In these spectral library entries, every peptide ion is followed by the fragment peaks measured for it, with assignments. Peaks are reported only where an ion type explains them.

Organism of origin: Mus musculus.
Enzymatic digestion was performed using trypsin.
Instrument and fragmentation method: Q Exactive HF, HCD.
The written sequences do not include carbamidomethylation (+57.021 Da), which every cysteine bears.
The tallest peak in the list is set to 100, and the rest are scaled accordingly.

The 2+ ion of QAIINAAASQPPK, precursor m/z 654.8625
129.102	53	y1-H2O
130.085	7	y1-NH3
147.112	41	y1
172.107	25	a2
182.092	12	b2-H2O
200.101	27	b2
244.164	15	y2
313.185	28	b3
341.218	100	y3
627.339	7	y6
769.406	8	y8
883.463	9	y9
996.542	7	y10
1109.616	8	y11
Probability: 0.99

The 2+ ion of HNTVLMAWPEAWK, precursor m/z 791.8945
129.102	40	y1-H2O
130.086	25	y1-NH3
147.112	42	y1
159.091	87	W immonium
173.128	29	TV-CO internal
201.123	10	TV internal
227.101	35	PE internal
235.081	23	b2-NH3
252.108	88	b2
298.138	34	PEA internal
316.165	11	y2-NH3
333.191	33	y2
353.155	19	b3
404.226	29	y3
565.308	13	b5
630.322	100	y5
816.400	25	y6
887.443	12	y7
953.471	13	b8
1131.555	23	y9
Probability: 0.99

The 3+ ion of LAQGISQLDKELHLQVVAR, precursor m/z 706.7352
157.132	68	a2
175.118	100	y1
185.128	62	b2
313.184	22	b3
370.207	40	b4
572.347	49	y5
685.432	63	y6
818.458	59	y14++
822.490	24	y7
903.516	42	y16++
1064.606	23	y9
1192.714	17	y10
Probability: 0.99

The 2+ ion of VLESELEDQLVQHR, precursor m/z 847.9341
175.118	62	y1
185.164	100	a2
213.159	68	b2
243.132	16	LE internal
244.091	14	DQ internal
312.177	17	y2
342.202	19	b3
440.235	30	y3
539.302	21	y4
652.384	15	y5
780.442	28	y6
895.470	35	y7
1024.514	45	y8
1137.600	34	y9
1266.646	14	y10
1353.664	32	y11
Probability: 0.99